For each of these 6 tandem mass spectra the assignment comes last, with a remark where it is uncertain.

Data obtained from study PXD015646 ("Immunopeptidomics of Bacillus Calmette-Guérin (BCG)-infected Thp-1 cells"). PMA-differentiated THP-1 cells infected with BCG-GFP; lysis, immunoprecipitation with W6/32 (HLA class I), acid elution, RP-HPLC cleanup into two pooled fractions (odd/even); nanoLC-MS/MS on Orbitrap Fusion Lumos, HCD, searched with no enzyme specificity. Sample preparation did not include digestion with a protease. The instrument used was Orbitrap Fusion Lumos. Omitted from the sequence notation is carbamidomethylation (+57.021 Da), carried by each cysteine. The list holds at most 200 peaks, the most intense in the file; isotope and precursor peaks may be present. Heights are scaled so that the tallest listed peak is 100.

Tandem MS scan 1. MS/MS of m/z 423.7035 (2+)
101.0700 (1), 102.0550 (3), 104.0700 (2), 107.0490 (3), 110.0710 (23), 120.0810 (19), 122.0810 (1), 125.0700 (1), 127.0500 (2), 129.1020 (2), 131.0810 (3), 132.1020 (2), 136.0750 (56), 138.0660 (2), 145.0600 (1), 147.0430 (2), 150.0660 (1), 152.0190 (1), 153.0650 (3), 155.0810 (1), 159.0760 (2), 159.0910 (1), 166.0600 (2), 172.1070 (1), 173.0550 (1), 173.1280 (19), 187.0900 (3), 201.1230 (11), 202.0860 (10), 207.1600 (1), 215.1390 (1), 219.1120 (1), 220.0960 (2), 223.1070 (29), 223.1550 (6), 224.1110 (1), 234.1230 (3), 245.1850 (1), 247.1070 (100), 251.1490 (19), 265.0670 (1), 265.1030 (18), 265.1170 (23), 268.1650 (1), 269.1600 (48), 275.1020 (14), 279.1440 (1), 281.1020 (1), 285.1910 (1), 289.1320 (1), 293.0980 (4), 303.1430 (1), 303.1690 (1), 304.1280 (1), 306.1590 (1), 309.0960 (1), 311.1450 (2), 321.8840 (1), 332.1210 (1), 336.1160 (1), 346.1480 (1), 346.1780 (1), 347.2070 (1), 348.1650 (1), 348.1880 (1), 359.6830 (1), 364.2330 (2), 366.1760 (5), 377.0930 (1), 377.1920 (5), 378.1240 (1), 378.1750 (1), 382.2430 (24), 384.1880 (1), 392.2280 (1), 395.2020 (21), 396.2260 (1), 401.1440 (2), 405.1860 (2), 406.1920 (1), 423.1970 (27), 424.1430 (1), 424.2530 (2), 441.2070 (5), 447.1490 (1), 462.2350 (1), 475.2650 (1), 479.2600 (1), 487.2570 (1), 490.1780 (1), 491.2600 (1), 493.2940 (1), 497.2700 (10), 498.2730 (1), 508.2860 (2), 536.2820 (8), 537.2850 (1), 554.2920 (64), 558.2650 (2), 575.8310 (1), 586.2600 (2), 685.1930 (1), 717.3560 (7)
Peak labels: nothing assigned
Shortlist: none found

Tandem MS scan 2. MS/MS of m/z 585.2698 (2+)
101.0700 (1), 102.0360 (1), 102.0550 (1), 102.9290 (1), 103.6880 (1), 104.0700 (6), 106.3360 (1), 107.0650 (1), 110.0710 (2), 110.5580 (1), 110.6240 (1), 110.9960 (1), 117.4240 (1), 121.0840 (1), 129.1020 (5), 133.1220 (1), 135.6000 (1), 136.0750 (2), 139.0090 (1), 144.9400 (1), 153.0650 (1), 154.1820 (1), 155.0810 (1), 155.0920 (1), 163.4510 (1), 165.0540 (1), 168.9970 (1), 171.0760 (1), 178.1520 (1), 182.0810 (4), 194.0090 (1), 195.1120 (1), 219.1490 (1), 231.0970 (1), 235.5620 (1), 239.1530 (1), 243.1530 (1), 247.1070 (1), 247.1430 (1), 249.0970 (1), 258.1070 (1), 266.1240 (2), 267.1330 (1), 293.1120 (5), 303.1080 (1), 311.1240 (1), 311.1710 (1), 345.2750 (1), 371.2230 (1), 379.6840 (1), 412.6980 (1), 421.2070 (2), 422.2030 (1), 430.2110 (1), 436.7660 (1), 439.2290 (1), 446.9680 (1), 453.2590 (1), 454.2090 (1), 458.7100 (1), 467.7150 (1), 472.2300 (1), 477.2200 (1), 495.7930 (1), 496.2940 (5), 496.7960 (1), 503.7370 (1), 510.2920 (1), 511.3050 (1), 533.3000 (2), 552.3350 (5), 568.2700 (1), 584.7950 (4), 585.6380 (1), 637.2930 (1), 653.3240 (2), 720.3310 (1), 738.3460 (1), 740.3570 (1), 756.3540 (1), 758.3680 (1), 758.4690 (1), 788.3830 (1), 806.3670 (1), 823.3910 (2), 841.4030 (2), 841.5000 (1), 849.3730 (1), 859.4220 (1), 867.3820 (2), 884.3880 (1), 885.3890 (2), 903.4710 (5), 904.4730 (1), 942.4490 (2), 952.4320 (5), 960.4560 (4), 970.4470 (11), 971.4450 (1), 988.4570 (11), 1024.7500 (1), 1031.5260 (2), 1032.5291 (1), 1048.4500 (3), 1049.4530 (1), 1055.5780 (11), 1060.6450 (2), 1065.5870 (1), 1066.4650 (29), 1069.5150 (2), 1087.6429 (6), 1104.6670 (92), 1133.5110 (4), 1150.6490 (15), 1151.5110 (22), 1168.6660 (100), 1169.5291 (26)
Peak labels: nothing assigned
Shortlist: none found

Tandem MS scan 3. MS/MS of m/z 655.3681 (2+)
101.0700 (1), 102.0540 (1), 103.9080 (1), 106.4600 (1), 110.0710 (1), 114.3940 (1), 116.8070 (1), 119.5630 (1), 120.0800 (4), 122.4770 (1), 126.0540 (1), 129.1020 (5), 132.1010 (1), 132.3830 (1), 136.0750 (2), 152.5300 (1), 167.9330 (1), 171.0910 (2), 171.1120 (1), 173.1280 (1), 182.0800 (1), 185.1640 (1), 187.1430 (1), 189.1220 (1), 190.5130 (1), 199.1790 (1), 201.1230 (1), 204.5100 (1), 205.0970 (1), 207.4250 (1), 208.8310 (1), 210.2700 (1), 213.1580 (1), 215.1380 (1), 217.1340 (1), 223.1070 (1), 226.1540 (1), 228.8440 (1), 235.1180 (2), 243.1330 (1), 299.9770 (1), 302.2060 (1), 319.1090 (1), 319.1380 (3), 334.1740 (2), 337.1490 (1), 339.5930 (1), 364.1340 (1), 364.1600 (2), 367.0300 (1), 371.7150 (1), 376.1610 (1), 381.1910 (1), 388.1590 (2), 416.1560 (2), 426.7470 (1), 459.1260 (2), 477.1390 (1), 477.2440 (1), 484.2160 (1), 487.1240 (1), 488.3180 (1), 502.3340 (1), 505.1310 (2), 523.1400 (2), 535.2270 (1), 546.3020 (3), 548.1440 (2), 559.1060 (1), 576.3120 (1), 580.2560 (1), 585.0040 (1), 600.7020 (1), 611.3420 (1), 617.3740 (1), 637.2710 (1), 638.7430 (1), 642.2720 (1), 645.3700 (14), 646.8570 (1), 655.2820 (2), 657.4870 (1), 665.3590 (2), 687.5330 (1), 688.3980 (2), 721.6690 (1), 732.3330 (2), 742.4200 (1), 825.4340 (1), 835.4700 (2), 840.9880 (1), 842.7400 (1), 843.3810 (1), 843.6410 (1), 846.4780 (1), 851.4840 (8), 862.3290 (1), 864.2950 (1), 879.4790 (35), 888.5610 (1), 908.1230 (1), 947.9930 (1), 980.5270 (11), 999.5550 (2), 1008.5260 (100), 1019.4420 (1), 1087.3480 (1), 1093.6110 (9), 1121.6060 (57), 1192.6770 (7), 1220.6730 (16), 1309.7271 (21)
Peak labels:
m/z 189.1220: y2 +VA
m/z 302.2060: y3 +L
m/z 665.3590: y6 +PHE
m/z 546.3020: b4
m/z 645.3700: b5 +V
m/z 742.4200: b6 +P
m/z 371.7150: b6^2
m/z 879.4790: b7 +H
m/z 1008.5260: b8 +E
m/z 1121.6060: b9 +L
m/z 1220.6730: b10 +V
m/z 171.1120: y2-H2O
m/z 617.3740: a5
m/z 851.4840: a7
m/z 980.5270: a8
m/z 1093.6110: a9
m/z 1192.6770: a10
m/z 646.8570: p-NH3^2
m/z 1309.7271: p
m/z 185.1640: int. LV-CO
m/z 213.1580: int. LV
m/z 215.1380: int. EL-CO
m/z 235.1180: int. PH
m/z 243.1330: int. EL
m/z 364.1600: int. PHE
m/z 477.2440: int. PHEL
m/z 576.3120: int. PHELV
m/z 102.0540: immonium E
m/z 110.0710: immonium H
m/z 120.0800: immonium F
Shortlist:
1) RLFEVPHELVA | 0.95
Modifications: none

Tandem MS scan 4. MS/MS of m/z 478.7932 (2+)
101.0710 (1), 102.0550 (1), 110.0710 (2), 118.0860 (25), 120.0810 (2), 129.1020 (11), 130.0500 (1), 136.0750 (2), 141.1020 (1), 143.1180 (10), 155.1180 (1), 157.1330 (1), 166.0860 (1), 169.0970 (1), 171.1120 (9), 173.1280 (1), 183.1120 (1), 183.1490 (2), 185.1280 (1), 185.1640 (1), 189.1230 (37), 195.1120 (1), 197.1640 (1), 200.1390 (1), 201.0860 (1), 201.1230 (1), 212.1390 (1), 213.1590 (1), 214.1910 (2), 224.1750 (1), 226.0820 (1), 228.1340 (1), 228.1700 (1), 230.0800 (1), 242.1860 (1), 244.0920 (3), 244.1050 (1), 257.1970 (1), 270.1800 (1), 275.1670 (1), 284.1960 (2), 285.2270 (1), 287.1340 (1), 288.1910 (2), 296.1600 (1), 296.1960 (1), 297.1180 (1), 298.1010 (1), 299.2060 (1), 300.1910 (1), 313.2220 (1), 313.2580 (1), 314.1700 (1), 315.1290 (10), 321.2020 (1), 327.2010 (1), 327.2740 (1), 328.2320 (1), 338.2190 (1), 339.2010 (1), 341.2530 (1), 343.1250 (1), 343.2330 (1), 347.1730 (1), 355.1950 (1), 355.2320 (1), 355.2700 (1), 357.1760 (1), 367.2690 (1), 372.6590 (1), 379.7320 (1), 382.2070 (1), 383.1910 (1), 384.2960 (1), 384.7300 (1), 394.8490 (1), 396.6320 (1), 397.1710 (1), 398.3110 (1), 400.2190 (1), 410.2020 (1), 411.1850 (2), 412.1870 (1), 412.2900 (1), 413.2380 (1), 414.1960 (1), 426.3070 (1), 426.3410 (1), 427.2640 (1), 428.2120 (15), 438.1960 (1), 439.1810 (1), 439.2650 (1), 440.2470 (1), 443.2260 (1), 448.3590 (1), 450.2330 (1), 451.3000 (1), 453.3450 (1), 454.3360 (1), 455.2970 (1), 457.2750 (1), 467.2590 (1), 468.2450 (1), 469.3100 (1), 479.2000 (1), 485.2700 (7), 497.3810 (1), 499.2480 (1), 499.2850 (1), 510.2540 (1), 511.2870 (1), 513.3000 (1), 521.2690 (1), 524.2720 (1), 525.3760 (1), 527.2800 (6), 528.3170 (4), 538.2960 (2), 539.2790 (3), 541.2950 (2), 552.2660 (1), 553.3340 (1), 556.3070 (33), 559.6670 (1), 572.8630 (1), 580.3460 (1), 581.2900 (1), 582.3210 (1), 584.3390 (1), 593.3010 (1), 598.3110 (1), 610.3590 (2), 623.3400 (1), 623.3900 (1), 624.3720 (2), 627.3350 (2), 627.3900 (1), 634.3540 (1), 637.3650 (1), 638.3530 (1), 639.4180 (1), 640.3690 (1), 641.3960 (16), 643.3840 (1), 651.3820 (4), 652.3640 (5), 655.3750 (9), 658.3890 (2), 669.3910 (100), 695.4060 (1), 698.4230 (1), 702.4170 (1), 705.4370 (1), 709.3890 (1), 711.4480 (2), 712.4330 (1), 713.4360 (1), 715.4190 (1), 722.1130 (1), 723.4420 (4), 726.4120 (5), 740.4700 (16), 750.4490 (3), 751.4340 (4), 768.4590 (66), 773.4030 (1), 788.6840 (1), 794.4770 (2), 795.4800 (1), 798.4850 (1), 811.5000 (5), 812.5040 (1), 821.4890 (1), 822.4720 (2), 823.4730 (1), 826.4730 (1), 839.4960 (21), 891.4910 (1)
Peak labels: nothing assigned
Shortlist: unassigned

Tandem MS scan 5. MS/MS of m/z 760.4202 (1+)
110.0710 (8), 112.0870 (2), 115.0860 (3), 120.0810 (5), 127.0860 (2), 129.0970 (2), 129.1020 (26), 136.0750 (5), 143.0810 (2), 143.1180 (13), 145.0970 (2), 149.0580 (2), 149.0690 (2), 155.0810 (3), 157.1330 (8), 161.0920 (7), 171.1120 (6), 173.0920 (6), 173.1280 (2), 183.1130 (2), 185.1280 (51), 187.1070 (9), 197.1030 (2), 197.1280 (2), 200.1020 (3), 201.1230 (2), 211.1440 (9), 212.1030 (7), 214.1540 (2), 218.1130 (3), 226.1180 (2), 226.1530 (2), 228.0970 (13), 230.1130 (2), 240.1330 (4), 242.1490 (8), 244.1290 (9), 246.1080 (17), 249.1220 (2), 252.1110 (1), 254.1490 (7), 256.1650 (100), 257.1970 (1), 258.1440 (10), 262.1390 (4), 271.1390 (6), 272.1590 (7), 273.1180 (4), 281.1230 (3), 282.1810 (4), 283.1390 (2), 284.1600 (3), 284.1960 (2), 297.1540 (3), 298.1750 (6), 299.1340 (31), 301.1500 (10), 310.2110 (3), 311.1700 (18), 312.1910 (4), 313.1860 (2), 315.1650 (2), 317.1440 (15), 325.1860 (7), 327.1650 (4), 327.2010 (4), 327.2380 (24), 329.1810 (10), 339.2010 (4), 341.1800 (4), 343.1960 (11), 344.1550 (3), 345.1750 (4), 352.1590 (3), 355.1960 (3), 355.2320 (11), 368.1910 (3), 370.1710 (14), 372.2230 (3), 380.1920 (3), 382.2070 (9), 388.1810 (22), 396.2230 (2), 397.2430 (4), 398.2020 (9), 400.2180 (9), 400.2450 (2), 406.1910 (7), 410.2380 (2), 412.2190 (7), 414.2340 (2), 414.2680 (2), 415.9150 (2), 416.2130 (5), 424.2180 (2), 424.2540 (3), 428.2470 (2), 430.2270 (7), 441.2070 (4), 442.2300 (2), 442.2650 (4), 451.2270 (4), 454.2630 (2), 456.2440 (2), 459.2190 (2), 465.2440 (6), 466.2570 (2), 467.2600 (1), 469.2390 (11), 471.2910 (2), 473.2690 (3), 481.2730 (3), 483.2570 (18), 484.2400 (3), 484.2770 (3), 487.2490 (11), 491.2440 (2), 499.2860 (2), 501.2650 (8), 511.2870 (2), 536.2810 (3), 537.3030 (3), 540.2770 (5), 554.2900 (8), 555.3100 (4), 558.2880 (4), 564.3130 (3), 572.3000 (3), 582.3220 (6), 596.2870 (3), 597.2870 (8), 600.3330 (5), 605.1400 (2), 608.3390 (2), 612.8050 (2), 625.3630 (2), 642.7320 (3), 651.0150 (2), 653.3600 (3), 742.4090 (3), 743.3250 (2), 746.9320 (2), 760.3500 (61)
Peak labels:
m/z 161.0920: y2 +AA
m/z 262.1390: y3 +T
m/z 406.1910: y5 +SG
m/z 185.1280: b2 +LA
m/z 256.1650: b3 +A
m/z 355.2320: b4 +V
m/z 442.2650: b5 +S
m/z 499.2860: b6 +G
m/z 600.3330: b7 +T
m/z 143.0810: y2-H2O
m/z 244.1290: y3-H2O
m/z 301.1500: y4-H2O
m/z 388.1810: y5-H2O
m/z 487.2490: y6-H2O
m/z 558.2880: y7-H2O
m/z 424.2540: b5-H2O
m/z 481.2730: b6-H2O
m/z 582.3220: b7-H2O
m/z 653.3600: b8-H2O
m/z 157.1330: a2
m/z 327.2380: a4
m/z 414.2680: a5
m/z 471.2910: a6
m/z 742.4090: p-H2O
m/z 212.1030: int. GTA-H2O
m/z 228.0970: int. SGT-H2O
m/z 230.1130: int. GTA
m/z 240.1330: int. AVS-H2O
m/z 242.1490: int. AAV
m/z 246.1080: int. SGT
m/z 258.1440: int. AVS
m/z 315.1650: int. AVSG
m/z 317.1440: int. SGTA
m/z 329.1810: int. AAVS
m/z 345.1750: int. VSGT
Shortlist:
1) LAAVSGTAA | 0.95
Modifications: none

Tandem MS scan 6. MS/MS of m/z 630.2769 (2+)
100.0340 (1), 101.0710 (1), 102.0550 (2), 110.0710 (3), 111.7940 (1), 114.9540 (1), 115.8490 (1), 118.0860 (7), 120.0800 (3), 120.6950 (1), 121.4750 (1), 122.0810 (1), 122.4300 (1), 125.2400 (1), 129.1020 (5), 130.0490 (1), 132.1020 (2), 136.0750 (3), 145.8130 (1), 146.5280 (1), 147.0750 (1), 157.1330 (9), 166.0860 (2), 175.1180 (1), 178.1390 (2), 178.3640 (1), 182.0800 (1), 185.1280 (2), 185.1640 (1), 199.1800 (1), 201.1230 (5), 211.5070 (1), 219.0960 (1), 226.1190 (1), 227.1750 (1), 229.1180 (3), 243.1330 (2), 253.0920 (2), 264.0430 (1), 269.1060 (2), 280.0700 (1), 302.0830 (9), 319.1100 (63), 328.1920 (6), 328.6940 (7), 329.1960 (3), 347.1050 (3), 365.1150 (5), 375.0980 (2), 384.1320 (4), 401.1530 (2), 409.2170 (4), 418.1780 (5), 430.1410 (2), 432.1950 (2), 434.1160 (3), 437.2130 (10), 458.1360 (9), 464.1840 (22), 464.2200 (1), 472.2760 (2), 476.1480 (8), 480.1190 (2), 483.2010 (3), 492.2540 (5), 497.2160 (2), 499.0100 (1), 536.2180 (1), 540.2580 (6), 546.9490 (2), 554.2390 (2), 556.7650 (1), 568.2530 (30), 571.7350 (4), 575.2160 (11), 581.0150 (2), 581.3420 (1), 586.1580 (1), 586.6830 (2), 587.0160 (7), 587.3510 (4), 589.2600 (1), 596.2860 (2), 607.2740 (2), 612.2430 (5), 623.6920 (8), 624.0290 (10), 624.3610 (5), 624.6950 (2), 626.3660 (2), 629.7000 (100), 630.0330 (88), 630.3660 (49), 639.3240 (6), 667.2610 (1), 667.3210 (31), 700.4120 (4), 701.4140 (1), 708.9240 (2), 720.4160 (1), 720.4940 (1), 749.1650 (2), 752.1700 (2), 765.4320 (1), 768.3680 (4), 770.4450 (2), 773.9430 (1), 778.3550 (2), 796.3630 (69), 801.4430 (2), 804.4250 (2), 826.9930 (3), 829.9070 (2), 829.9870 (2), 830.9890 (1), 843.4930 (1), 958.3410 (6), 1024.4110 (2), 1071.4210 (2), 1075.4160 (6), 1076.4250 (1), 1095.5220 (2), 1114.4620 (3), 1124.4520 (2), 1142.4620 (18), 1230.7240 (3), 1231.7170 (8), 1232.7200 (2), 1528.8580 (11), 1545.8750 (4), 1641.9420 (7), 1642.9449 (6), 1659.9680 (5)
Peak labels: nothing assigned
Shortlist: none found